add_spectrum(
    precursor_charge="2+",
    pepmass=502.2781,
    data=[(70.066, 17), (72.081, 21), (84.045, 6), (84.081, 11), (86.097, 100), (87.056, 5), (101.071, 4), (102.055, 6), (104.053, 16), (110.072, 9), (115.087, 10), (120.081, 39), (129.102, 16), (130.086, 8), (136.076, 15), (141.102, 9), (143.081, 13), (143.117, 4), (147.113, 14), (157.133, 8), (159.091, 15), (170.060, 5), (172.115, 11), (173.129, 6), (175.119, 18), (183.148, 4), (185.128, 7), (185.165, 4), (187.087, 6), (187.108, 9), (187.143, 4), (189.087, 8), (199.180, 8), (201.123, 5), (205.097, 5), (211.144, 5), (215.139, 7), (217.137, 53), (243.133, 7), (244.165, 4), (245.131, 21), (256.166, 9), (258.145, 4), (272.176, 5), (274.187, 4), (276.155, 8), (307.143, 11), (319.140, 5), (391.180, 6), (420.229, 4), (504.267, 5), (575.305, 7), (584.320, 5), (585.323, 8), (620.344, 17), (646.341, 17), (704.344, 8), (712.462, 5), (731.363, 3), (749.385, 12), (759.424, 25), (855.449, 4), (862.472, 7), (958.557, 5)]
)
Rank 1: MLLAAIDEK
Confidence in the match: 99%
Not ruled out: nothing close
Molecular formula: C44H78N10O14S | Theoretical neutral mass: 1002.5420 Da | Mass error: -0.3 ppm | Explained intensity: 45% | Observed mass: 1002.542 Da
Identified fragments: 84.05 Imm-E-H2O; 84.08 Imm-K-NH3; 86.10 Imm-L/I; 102.06 Imm-E; 104.05 Imm-M; 129.10 y1-H2O; 130.09 y1-NH3; 147.11 y1; 217.14 a2; 245.13 b2; 256.17 int(LAA); 258.15 y2-H2O; 276.16 y2; 391.18 y3; 504.27 y4; 575.31 y5; 646.34 y6; 759.42 y7

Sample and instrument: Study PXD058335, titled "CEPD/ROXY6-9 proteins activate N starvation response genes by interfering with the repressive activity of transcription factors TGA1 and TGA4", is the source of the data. The origin of the sample is Arabidopsis thaliana. Sample conditions: strain: Col-0; material: root; treatment: biotin 150 µM, 1 h; extract: streptavidin pull-down of biotinylated proteins. Digestion was done with trypsin. Spectrometer: Q Exactive HF. Note that fragments of known charge are reported as if singly charged.